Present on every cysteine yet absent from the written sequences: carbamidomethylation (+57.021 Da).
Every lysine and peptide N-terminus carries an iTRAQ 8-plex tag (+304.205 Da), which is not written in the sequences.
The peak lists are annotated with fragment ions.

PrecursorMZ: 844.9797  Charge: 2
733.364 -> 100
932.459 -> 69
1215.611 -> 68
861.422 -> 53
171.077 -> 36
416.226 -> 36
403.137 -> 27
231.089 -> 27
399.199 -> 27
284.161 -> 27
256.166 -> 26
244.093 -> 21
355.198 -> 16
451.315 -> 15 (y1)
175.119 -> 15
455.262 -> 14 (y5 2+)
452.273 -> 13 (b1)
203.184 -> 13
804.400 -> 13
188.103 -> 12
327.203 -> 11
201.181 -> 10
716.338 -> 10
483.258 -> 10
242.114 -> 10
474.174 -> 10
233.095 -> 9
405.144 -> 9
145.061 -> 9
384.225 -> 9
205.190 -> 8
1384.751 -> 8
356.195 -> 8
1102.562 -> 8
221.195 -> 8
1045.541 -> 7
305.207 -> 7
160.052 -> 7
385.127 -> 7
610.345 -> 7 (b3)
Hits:
1. FTGLGNCLAK [toss-up, 45%]
Precursor neutral mass: 1687.945 Da

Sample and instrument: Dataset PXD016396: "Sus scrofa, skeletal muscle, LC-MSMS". Derived from Sus scrofa domesticus. The sample: run type: fraction series; strain: Duroc x Landrace x Large White crossbred; material: longissimus dorsi skeletal muscle; multiplexed diets: control (1.31% lysine), lysine deficiency (0.83% lysine), lysine rescue, pooled reference; fraction: 8. Digestion was done with trypsin. The fragmentation method was HCD, and the measurements were made on Orbitrap Fusion.